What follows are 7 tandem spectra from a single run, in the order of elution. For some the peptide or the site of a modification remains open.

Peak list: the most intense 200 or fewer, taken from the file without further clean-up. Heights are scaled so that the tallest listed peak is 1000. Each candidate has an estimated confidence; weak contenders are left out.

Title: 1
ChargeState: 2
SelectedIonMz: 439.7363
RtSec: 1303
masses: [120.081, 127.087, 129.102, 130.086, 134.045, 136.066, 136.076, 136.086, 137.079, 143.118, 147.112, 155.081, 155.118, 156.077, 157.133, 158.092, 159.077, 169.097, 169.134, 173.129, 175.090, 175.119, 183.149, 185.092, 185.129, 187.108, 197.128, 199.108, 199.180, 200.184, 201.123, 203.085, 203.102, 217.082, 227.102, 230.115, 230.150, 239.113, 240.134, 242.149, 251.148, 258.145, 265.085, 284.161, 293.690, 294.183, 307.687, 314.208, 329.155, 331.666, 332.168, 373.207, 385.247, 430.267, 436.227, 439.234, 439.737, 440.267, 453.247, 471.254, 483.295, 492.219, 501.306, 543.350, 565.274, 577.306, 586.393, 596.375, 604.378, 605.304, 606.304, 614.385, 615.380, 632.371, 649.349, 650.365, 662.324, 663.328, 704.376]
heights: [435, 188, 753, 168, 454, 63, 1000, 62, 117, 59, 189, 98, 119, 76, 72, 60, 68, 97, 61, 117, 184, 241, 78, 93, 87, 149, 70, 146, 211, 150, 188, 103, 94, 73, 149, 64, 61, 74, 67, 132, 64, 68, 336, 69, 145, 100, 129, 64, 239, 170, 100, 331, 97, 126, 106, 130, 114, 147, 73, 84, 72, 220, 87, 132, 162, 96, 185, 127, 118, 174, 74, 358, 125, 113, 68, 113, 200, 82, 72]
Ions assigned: y(1) 134.045 | y(2) 265.085 | b(2) 230.150 | b(4) 430.267 | b(5) 543.350 | b(6) 614.385 | b(6)-18 596.375 | a(6) 586.393 | p^2 439.737
Peptide candidates:
* KTTVLAMD (70%)
Neutral mass: 877.458 Da

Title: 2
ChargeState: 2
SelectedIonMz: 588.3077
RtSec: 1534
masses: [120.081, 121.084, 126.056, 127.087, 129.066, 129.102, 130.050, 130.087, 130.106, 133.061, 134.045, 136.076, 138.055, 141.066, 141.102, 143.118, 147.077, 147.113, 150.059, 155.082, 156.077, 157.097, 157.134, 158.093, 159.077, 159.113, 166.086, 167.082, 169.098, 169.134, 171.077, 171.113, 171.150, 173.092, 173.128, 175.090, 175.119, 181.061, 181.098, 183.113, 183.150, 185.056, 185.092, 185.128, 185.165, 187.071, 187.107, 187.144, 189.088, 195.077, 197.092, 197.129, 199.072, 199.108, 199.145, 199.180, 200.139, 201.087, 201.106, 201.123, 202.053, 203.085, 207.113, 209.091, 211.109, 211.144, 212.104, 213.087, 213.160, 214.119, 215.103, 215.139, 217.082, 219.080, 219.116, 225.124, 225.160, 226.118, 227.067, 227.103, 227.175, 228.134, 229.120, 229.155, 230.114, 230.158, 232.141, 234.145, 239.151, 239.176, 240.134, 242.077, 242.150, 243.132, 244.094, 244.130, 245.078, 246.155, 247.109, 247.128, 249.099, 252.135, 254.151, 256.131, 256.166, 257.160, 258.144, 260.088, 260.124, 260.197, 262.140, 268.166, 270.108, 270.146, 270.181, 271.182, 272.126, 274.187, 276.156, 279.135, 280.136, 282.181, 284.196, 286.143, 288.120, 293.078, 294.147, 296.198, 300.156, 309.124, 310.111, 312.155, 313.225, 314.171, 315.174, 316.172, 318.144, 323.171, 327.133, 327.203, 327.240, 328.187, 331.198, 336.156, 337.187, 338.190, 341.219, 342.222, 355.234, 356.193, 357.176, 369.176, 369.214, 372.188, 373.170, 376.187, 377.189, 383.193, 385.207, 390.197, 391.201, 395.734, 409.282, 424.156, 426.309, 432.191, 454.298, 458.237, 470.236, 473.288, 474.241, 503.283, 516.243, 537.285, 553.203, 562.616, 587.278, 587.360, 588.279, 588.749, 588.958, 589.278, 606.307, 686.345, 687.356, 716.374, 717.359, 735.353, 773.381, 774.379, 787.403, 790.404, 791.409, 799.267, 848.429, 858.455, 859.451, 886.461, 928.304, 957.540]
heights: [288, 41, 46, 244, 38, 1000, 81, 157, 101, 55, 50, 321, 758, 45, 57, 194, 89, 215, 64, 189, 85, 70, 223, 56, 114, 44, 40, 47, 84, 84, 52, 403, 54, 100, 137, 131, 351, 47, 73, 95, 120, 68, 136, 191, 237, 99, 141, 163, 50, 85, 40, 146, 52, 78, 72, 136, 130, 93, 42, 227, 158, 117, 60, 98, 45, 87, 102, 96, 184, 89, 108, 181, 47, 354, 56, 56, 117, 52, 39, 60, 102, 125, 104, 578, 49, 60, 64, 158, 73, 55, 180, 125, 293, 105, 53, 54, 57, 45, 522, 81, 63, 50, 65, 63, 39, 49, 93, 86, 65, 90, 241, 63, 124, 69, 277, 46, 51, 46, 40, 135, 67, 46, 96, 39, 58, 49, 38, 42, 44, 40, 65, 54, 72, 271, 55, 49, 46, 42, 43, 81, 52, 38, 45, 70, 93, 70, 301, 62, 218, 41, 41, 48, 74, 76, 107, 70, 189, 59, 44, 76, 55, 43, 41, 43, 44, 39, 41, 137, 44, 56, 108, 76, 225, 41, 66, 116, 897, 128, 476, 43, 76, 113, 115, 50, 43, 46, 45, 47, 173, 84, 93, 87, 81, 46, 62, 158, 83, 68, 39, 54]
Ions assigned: y(1) 134.045 | y(2) 262.140 | y(3) 390.197 | y(4) 503.283 | y(5)^2 316.172 | y(8) 957.540 | b(2) 219.080 | b(3) 318.144 | b(4) 432.191 | y(2)-18 244.130 | y(3)-18 372.188 | y(3)-17 373.170 | b(2)-64 155.082 | b(3)-64 254.151
Peptide candidates:
* AM[Oxidation]VNLQIQKD (80%)
Neutral mass: 1174.601 Da

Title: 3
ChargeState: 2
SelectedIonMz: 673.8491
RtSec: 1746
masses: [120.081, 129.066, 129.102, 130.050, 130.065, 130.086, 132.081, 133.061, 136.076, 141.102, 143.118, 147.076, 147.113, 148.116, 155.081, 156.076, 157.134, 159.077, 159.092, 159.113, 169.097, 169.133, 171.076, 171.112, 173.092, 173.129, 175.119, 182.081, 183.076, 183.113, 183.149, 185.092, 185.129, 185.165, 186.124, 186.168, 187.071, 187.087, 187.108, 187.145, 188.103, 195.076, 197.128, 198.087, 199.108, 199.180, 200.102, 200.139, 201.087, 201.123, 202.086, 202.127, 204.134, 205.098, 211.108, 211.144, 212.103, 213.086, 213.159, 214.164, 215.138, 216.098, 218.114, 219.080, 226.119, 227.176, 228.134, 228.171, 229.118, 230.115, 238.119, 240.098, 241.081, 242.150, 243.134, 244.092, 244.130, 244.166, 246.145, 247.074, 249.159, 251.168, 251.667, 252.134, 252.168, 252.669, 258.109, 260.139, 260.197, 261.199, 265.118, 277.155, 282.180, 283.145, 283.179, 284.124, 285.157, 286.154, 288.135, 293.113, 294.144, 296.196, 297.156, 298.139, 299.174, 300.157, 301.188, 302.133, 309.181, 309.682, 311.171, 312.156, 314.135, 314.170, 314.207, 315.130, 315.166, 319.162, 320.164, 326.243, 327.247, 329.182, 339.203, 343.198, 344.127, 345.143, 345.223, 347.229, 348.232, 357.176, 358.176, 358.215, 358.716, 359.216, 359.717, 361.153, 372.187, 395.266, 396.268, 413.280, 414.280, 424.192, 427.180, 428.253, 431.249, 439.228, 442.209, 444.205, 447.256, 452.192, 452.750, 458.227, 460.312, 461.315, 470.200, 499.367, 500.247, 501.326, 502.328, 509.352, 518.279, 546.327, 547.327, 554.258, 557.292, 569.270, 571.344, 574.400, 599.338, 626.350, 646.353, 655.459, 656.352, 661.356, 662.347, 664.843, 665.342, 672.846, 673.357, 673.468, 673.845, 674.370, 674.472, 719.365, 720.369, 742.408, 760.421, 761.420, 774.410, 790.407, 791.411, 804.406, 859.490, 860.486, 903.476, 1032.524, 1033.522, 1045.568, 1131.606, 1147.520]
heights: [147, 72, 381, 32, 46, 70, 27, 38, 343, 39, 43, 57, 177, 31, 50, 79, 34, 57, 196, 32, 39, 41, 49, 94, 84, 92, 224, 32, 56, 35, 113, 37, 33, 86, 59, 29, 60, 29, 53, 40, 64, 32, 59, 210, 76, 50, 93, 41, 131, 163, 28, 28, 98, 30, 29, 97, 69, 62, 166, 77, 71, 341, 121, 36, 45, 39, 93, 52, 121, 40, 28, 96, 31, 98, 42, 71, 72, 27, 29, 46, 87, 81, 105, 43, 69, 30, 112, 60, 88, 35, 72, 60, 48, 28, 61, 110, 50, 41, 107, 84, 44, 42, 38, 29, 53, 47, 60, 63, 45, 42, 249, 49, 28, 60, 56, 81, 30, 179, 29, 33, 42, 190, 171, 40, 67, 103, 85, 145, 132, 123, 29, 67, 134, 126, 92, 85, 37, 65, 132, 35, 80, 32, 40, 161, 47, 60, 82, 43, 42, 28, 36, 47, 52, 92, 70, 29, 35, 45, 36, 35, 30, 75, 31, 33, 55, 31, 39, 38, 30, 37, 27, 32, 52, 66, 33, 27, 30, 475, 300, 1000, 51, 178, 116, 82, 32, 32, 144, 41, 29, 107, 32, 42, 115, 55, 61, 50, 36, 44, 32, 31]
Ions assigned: y(1) 175.119 | y(3) 345.223 | y(6) 662.347 | y(7) 719.365 | y(8) 790.407 | y(9) 903.476 | y(10) 1032.524 | y(11) 1131.606 | b(2) 216.098 | b(3) 315.166 | b(4) 444.205 | b(5) 557.292 | b(2)-18 198.087 | b(3)-18 297.156 | b(3)-17 298.139 | b(4)-17 427.180 | a(2) 188.103 | p-18^2 664.843 | p-17^2 665.342 | p^2 673.845 | y(7) M+1 720.369 | y(8) M+1 791.411 | y(10) M+1 1033.522
Peptide candidates:
* QSVEIAGTTDGIR (85%)
Error: -0.1 ppm
Protein's organism: Mus musculus
Neutral mass: 1345.684 Da
Order not fixed by the main ion series: Q1-S2, T8-D10, G11-I12

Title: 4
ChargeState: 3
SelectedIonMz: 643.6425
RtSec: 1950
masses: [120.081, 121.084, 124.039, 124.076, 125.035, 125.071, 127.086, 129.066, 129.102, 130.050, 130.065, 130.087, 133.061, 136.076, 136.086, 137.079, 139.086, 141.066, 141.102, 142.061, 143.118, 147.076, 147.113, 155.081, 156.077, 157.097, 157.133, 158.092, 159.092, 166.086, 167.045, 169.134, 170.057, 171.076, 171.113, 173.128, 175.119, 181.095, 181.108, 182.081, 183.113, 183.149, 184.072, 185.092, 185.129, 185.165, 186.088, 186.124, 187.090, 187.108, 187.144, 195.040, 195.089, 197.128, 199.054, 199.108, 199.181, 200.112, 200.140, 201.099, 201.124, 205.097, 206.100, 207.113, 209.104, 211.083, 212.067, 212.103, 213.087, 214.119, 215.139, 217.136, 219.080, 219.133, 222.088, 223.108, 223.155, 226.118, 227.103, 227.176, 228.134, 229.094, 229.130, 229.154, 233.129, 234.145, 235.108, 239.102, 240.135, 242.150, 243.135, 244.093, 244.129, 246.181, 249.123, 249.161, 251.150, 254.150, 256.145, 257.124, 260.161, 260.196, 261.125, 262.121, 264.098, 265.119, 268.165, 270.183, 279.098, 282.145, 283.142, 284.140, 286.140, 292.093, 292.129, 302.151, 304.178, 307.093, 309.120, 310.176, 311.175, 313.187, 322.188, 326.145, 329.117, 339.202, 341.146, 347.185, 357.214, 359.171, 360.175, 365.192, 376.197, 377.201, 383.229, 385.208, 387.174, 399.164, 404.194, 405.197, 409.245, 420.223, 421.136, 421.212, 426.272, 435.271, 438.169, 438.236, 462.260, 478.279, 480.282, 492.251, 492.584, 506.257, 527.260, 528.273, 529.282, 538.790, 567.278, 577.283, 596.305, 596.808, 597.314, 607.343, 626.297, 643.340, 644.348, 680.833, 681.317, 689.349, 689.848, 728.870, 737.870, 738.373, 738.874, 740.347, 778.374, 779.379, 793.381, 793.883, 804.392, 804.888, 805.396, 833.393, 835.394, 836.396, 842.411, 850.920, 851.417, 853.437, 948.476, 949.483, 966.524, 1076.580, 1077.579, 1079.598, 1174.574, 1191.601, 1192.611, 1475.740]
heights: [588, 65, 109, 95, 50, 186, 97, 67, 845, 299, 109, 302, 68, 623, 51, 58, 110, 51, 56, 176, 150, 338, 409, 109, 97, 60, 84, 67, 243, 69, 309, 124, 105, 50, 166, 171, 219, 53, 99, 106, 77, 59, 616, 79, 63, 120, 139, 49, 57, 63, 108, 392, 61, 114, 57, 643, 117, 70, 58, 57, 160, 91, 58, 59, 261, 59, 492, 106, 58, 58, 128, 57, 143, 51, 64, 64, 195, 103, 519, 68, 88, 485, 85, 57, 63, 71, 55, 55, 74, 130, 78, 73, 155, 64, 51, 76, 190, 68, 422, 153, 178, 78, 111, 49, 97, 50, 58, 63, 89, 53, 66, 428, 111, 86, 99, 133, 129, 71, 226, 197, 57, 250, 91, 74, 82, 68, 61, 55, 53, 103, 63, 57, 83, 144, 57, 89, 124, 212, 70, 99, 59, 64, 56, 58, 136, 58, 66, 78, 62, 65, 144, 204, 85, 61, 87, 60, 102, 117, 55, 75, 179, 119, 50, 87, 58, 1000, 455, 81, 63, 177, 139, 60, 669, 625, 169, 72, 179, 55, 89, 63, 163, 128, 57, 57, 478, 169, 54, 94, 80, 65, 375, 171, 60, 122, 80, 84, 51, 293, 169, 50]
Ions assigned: y(1) 147.113 | y(2) 310.176 | y(3) 438.236 | y(4) 567.278 | y(4)^2 284.140 | y(5) 681.317 | y(6) 778.374 | y(7) 835.394 | y(8) 948.476 | y(9) 1076.580 | y(9)^2 538.790 | y(10) 1191.601 | y(10)^2 596.305 | y(11)^2 689.349 | y(12)^2 737.870 | y(14)^2 850.920 | b(2) 229.094 | b(3) 326.145 | y(1)-18 129.102 | y(1)-17 130.087 | y(2)-17^2 147.076 | y(3)-18 420.223 | y(3)-17 421.212 | y(10)-17 1174.574 | y(11)-17^2 680.833 | y(12)-18^2 728.870 | y(13)-18^2 793.381 | y(14)-17^2 842.411 | b(2)-18 211.083 | b(2)-17 212.067 | b(3)-17 309.120 | a(2) 201.099 | int(LGP) 268.165 | int(NPE) 341.146 | int(N[Deamidated]KL) 357.214 | int(PWN[Deamidated]) 399.164 | int(PWN[Deamidated]K) 527.260 | Y immonium 136.076 | W immonium 159.092 | Y immonium M+1 137.079 | y(10)^2 M+1 596.808 | y(10)^2 M+2 597.314 | y(11)^2 M+1 689.848 | y(12)^2 M+1 738.373 | y(12)^2 M+2 738.874 | y(6) M+1 779.379 | y(13)-18^2 M+1 793.883 | y(7) M+1 836.396 | y(14)^2 M+1 851.417 | y(8) M+1 949.483 | y(9) M+1 1077.579 | y(10) M+1 1192.611
Peptide candidates:
* NNPEPWN[Deamidated]KLGPNEQYK (99%)
Error: -0.4 ppm
Protein's organism: Mus musculus
Neutral mass: 1927.906 Da
Order not fixed by the main ion series: none

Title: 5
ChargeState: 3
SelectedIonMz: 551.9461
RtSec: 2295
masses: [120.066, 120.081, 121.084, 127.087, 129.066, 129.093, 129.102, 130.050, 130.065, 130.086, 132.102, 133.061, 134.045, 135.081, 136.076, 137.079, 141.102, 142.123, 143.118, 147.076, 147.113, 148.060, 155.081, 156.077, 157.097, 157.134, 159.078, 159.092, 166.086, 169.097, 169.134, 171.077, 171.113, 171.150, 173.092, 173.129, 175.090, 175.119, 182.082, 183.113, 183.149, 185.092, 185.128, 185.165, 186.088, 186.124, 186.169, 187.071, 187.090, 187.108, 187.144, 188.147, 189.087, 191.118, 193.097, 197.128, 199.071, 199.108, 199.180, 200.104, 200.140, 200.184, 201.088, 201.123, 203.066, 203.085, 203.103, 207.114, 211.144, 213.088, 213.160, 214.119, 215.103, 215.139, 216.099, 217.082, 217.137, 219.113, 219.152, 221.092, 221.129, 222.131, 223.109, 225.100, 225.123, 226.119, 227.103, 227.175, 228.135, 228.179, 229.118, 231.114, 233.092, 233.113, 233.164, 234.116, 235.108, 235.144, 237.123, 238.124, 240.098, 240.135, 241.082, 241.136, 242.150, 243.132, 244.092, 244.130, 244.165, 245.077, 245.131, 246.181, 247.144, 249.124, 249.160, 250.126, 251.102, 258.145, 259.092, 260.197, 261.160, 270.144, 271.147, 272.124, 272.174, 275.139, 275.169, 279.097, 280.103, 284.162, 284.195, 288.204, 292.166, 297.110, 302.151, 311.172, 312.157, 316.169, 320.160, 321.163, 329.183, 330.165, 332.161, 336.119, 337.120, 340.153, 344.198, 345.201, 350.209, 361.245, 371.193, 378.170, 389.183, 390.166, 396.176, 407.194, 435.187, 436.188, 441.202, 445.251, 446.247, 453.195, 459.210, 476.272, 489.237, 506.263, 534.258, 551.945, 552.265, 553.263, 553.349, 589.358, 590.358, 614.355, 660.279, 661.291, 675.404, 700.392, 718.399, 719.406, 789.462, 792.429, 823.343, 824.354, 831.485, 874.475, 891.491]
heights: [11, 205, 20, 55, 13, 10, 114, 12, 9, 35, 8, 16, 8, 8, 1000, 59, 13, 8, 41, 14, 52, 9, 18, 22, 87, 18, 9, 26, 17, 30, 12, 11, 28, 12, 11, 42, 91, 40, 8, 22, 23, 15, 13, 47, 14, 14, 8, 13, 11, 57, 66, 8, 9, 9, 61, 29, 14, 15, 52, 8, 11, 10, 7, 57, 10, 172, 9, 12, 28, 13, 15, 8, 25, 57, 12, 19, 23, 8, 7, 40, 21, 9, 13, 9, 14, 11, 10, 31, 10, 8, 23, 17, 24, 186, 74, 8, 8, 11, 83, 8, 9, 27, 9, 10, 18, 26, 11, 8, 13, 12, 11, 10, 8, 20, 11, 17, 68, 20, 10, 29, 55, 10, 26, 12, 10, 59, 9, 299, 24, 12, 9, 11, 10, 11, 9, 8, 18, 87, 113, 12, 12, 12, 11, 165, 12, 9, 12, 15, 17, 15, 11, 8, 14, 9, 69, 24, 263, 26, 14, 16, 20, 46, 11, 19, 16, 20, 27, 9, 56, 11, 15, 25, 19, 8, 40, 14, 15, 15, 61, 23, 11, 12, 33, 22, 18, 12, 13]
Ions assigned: y(1) 147.113 | y(2) 260.197 | y(3) 361.245 | y(4) 476.272 | y(5) 589.358 | y(6) 718.399 | y(7) 831.485 | b(2) 258.145 | b(6) 660.279 | b(7) 823.343 | y(1)-18 129.102 | y(1)-17 130.086 | y(6)-18 700.392 | b(2)-18 240.135 | b(3)-18^2 185.092 | b(4)-17 441.202 | p^3 551.945 | int(LDT-18) 312.157 | int(LDT) 330.165 | int(ELDT) 459.210 | Y immonium 136.076 | Y immonium M+1 137.079 | b(2)-18 M+1 241.136 | y(5) M+1 590.358 | y(6) M+1 719.406
Peptide candidates:
* KEEASDYLELDTIK (98%)
Error: +1.2 ppm
Protein's organism: Mus musculus
Neutral mass: 1652.816 Da
Order not fixed by the main ion series: K1-E2, E3-D6

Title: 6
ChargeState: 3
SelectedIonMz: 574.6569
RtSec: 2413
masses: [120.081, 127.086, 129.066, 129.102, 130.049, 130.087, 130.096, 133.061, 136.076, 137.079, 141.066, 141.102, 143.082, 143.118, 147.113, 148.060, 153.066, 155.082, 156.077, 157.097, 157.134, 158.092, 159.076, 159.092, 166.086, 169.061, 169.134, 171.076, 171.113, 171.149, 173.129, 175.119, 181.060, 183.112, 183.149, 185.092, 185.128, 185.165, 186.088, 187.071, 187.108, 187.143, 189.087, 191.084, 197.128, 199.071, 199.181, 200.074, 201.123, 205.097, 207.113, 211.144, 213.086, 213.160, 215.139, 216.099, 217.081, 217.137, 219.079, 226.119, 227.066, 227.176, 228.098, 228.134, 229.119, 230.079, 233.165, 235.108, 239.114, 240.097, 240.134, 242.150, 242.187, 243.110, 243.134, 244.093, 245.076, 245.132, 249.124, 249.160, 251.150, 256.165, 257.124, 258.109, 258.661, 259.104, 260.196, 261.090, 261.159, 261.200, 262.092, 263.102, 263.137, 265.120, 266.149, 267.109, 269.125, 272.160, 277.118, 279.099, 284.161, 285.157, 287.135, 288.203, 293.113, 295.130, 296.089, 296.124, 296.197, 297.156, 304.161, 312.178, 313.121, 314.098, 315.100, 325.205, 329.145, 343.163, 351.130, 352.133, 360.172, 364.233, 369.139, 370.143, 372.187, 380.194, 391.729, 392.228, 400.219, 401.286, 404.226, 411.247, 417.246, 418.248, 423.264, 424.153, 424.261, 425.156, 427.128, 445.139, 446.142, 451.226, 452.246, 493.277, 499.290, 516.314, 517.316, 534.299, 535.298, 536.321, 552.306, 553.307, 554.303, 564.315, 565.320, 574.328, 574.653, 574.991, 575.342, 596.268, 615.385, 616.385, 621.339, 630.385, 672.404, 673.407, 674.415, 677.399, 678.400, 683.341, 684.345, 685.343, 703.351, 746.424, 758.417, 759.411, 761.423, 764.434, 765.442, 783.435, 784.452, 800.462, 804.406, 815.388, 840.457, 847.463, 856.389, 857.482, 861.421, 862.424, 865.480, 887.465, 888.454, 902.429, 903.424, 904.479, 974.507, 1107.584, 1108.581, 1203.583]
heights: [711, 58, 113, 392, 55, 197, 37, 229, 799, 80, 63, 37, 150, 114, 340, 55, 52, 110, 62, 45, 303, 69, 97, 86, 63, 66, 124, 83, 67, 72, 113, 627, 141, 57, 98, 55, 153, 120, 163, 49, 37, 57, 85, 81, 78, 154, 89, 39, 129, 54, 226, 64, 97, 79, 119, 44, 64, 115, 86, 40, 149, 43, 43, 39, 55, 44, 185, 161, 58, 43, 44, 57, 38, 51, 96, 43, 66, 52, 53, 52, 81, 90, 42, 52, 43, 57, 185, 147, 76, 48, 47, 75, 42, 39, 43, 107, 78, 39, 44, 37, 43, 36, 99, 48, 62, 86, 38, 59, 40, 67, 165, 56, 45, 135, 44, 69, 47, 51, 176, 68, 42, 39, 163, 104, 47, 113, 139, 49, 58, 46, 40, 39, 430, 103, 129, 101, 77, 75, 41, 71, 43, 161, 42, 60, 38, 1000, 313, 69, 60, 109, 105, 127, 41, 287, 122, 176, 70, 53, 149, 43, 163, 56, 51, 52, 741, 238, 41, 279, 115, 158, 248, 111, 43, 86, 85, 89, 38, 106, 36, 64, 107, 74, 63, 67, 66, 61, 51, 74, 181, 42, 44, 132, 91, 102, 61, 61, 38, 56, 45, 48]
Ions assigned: y(1) 175.119 | y(2) 304.161 | y(3) 417.246 | y(4) 516.314 | y(4)^2 258.661 | y(5) 615.385 | y(6) 672.404 | y(7) 800.462 | y(8) 857.482 | b(2) 185.128 | b(4) 451.226 | b(4)^2 226.119 | b(5) 564.315 | b(6) 677.399 | b(7) 764.434 | b(8) 865.480 | b(11) 1107.584 | y(1)-17 158.092 | y(2)-17 287.135 | y(3)-17 400.219 | y(4)-17 499.290 | y(7)-17 783.435 | y(7)-18^2 391.729 | y(8)-17 840.457 | b(7)-18 746.424 | b(8)-18 847.463 | a(2) 157.134 | a(5) 536.321 | p^3 574.653 | int(GQG) 243.110 | int(GVV) 256.165 | int(QGV) 285.157 | int(HLL) 364.233 | int(LEH) 380.194 | int(LEHL) 493.277 | y(7)-18^2 M+1 392.228 | y(3) M+1 418.248 | y(4) M+1 517.316 | b(5) M+1 565.320 | p^3 M+1 574.991 | y(5) M+1 616.385 | y(6) M+1 673.407 | y(6) M+2 674.415 | b(6) M+1 678.400 | b(7) M+1 765.442 | b(11) M+1 1108.581
Peptide candidates:
* ALEHLLSTGQGVVLER (99%)
Error: +1.0 ppm
Protein's organism: Mus musculus
Neutral mass: 1720.949 Da
Order not fixed by the main ion series: A1-L2, E3-H4

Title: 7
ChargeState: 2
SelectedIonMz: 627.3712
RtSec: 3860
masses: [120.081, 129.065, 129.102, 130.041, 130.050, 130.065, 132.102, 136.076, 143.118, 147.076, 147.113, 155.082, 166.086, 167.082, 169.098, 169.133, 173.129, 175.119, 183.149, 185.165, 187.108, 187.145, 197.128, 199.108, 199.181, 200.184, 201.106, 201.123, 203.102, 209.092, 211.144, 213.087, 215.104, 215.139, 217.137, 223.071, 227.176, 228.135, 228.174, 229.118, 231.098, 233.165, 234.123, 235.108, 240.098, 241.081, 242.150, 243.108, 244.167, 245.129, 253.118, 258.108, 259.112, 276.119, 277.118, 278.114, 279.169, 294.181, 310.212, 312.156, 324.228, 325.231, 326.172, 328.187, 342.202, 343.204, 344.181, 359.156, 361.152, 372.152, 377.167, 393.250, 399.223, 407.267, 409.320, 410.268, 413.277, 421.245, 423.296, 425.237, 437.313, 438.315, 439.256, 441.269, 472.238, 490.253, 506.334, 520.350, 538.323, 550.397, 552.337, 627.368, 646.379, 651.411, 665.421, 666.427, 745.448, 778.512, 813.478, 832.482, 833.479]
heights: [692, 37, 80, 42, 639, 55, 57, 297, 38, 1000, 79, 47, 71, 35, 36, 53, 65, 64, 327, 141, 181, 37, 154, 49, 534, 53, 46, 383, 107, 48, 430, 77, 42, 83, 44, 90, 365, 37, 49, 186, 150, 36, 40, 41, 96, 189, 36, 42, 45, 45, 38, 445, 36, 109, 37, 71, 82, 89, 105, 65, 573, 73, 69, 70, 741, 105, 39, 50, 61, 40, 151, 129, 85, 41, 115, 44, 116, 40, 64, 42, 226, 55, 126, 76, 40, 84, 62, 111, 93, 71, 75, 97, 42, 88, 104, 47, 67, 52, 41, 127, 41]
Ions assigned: y(1) 147.076 | y(2) 276.119 | y(3) 377.167 | y(4) 490.253 | y(7) 813.478 | b(2) 227.176 | b(3) 342.202 | b(4) 441.269 | b(5) 538.323 | b(6) 651.411 | y(1)-18 129.065 | y(1)-17 130.050 | y(2)-18 258.108 | y(3)-18 359.156 | y(4)-18 472.238 | a(2) 199.181 | a(4) 413.277 | p^2 627.368 | int(VPI) 310.212 | int(DVP) 312.156 | int(PIL) 324.228 | int(LTE-18) 326.172 | int(LDV) 328.187 | int(LTE) 344.181 | int(VPIL) 423.296 | int(LDVP) 425.237 | int(PILL) 437.313 | a(2) M+1 200.184 | y(2)-18 M+1 259.112 | int(PIL) M+1 325.231 | b(3) M+1 343.204 | int(PILL) M+1 438.315
Peptide candidates:
* LLDVPILLTEQ (99%)
Error: -0.0 ppm
Protein's organism: Mus musculus
Neutral mass: 1252.728 Da
Order not fixed by the main ion series: none

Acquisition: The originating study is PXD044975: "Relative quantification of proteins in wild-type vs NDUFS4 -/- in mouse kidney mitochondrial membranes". The sample under study is from Mus musculus. Experimental condition: material: kidney mitochondrial membranes; genotype: Ndufs4 knockout (-/-); health: Leigh syndrome model; time: age 4-5 weeks. Digestion enzyme: trypsin. For these measurements the instrument was Q Exactive HF and fragmentation was done by HCD.